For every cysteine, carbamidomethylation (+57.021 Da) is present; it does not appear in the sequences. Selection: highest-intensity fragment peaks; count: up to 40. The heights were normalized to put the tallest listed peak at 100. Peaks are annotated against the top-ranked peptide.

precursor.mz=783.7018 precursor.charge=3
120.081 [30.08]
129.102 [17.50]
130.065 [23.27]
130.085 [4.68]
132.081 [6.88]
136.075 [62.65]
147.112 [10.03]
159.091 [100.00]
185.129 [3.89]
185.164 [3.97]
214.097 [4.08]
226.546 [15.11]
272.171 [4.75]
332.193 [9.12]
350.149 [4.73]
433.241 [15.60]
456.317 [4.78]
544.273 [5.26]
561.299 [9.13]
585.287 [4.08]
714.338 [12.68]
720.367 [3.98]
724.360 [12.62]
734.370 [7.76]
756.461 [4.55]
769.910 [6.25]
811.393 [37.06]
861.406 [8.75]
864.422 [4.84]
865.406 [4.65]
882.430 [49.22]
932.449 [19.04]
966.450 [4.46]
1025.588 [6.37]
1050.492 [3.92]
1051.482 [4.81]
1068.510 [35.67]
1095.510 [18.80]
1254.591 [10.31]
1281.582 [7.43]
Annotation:
147.11 y1 +K
332.19 y3 +GQ
433.24 y4 +T
561.30 y5 +Q
724.36 y6 +Y
811.39 y7 +S
882.43 y8 +A
1068.51 y9 +W
1254.59 y10 +W
714.34 b7
861.41 b8 +F
932.45 b9 +A
1095.51 b10 +Y
1281.58 b11 +W
129.10 y1-H2O
130.09 y1-NH3
544.27 y5-NH3
864.42 y8-H2O
865.41 y8-NH3
1050.49 y9-H2O
1051.48 y9-NH3
350.15 internal YW
120.08 imm(F)
136.08 imm(Y)
159.09 imm(W)
Best hit: NKEAAAEFAYWWASYQTGQK
Match probability: 0.99
PTMs: none
Molecular formula: C109H149N27O32
Calculated mass: 2348.0862 Da
Matched intensity: 83%
Bond coverage: 12 of 19
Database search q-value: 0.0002
From protein: Carbohydrate ABC transporter substrate-binding protein, CUT1 family (Ferpe_1239, H9UCT4)
Order taken from the database: N1-E7, G18-Q19

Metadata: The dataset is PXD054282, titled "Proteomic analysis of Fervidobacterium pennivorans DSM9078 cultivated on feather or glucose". Species of origin: Fervidobacterium pennivorans DSM 9078. Sample details: strain: DSM 9078; genome: CP003260. Proteins were cut into peptides with trypsin. MS used: Orbitrap Exploris 480.